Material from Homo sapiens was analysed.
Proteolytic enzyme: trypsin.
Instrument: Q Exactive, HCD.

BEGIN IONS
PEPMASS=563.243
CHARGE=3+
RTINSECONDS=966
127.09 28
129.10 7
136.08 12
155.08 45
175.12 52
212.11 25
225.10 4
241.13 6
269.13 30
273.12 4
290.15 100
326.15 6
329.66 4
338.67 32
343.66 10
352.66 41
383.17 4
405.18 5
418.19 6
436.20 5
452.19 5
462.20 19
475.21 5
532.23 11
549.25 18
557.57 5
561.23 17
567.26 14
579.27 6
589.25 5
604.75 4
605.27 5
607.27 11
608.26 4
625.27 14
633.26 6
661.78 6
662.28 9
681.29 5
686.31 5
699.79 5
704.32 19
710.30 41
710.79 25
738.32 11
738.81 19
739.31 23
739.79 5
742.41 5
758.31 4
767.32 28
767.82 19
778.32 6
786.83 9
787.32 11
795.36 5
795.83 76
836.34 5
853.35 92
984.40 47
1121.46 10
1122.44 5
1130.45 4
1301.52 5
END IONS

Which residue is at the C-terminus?
The residue is arginine (R).

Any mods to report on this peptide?
Modifications to report: none.

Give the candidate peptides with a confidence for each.
PGGGPGGSHMGGNYGDDR
Estimated probability: 99%
Competing matches: none found

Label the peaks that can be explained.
{"290.15": "y2", "853.35": "y8", "795.83": "y17^2", "175.12": "y1", "984.40": "y9", "155.08": "b2", "352.66": "b9^2", "710.30": "y14^2", "269.13": "b4", "127.09": "a2", "767.32": "y16^2", "212.11": "b3", "739.31": "y6", "704.32": "b9", "462.20": "y4", "738.81": "y15^2", "549.25": "b8-H2O", "561.23": "y10^2", "567.26": "b8", "625.27": "y5", "136.08": "imm Y", "787.32": "y17-NH3^2", "532.23": "b13^2", "607.27": "y5-H2O", "1121.46": "y10", "343.66": "b9-H2O^2", "786.83": "y17-H2O^2", "661.78": "y13^2", "633.26": "y12^2", "241.13": "a4", "418.19": "b10^2", "778.32": "y7-H2O", "836.34": "y8-NH3", "699.79": "b16^2", "557.57": "precursor-NH3^3", "405.18": "y3", "436.20": "int(PGGSH)", "686.31": "b9-H2O", "475.21": "b12^2", "604.75": "y11^2", "225.10": "int(SH)", "758.31": "y16-H2O^2", "273.12": "y2-NH3"}

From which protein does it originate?
RNA-binding protein FUS (FUS, P35637), residues 455 to 472.

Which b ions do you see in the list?
b2, b3, b4, b8, b9, b10, b12, b13 and b16.

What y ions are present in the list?
y1, y2, y3, y4, y5, y6, y8, y9, y10, y11, y12, y13, y14, y15, y16 and y17.

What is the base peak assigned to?
For m/z 290.15, the assignment is y2: the last 2 residues (DR), charge 1+.